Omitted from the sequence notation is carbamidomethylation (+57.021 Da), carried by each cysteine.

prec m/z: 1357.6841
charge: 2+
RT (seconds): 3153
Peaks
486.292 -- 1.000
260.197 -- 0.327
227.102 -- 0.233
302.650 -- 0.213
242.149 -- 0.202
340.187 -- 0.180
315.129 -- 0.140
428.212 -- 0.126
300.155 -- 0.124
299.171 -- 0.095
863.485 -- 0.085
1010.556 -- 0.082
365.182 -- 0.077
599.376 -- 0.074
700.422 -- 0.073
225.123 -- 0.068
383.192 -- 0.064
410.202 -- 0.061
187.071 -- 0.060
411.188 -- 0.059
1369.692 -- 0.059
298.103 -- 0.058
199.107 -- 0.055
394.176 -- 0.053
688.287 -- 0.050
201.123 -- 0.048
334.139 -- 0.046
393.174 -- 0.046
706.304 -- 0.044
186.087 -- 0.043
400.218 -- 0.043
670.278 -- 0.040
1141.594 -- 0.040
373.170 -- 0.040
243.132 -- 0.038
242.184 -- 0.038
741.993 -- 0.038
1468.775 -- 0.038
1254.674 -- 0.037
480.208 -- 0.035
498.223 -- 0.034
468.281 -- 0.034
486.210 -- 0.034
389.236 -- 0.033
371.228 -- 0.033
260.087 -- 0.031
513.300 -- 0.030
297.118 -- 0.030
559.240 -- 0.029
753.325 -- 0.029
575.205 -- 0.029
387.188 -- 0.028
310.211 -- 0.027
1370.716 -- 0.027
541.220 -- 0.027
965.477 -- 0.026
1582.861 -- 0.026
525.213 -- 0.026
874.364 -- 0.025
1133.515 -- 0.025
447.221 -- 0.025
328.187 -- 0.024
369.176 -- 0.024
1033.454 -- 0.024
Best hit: LQGELSGDFGELVDLMFYTIPELK [99%]
Modified residues: none | Formula: C125H192N26O39S | Precursor mass error: -0.9 ppm | Matched intensity: 77% | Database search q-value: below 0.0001 | From protein: Annexin (EmuJ_000041200, A0A087VWP5) | Location: 76-99 | Stretches of unproven order: L1-Q2, L5-E11, L23-K24
Matched peaks: int QG (186.087), int GE (187.071), int PE-CO (199.107), int LS (201.123), b2-NH3 (225.123), int PE (227.102), b2 (242.149), y2-H2O (242.184), int EL (243.132), int SGD (260.087), y2 (260.197), int QGE-H2O (297.118), b3 (299.171), int GEL (300.155), int QGE (315.129), int LVD (328.187), int FGE (334.139), int IPE (340.187), y3-H2O (371.228), int LSGD (373.170), int GELS (387.188), y3 (389.236), a4 (400.218), b4-H2O (410.202), b4-NH3 (411.188), b4 (428.212), int FGEL (447.221), y4-H2O (468.281), y4 (486.292), y5 (599.376), y6 (700.422), y7 (863.485), y8 (1010.556), b11 (1133.515), y9 (1141.594), y10 (1254.674), y11 (1369.692), y12 (1468.775)

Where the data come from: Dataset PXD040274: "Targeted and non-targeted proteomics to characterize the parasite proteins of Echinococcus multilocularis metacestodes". Sample from Echinococcus multilocularis. Sample conditions: material: metacestode vesicle tissue; method: nanoLC C18, Q Exactive, data-dependent label-free. Proteins were proteolysed with trypsin. Spectra were acquired by HCD fragmentation.